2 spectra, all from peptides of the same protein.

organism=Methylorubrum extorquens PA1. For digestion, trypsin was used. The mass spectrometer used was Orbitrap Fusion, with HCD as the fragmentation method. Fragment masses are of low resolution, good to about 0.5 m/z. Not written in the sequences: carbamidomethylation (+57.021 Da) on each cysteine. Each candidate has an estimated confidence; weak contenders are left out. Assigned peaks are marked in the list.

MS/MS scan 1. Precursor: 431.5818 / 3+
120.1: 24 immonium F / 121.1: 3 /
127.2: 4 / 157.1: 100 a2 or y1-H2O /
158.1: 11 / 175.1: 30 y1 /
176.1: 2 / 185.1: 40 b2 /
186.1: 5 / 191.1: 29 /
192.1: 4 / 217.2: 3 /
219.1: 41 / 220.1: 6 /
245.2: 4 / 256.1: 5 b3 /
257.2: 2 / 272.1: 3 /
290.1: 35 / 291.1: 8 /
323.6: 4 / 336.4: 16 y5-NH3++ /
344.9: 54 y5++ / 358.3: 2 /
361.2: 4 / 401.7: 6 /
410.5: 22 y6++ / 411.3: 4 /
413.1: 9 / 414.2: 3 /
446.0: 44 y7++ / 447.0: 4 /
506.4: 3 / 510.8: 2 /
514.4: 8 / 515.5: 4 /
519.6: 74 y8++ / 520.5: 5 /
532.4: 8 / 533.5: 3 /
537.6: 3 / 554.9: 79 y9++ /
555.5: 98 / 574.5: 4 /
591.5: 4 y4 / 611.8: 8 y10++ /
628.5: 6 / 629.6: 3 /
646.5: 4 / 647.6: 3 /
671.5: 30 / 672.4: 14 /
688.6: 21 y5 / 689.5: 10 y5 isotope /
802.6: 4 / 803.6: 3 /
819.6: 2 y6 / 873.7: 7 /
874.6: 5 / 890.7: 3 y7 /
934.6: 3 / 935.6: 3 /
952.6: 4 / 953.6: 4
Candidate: ALAFAMPFLRR, probability 99%

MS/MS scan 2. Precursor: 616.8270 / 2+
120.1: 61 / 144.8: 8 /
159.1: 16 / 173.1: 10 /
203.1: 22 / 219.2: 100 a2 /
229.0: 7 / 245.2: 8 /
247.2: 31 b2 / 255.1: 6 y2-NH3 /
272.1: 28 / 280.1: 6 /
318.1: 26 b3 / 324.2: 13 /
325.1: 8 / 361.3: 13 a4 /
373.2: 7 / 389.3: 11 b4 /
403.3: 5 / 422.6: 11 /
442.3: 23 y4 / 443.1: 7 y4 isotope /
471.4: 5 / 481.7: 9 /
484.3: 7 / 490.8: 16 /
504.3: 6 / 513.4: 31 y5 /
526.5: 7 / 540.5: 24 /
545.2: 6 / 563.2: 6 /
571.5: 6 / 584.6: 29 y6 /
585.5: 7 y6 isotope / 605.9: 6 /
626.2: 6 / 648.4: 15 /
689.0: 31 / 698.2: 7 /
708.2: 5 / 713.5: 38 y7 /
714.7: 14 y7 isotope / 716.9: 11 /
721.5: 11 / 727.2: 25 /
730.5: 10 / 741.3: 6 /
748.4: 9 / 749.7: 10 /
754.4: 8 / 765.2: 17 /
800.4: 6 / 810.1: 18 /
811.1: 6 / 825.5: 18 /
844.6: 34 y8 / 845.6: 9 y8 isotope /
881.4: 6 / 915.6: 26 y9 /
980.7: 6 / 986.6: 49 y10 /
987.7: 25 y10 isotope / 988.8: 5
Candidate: FVAAMEAAGLPR, probability 99%

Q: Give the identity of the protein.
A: Universal stress protein (BK022_10360, A0A1S1P5Z4).

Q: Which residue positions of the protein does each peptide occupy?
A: FVAAMEAAGLPR (73-84), ALAFAMPFLRR (182-192).

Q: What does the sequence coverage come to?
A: 23 of 287 residues, which is 8%.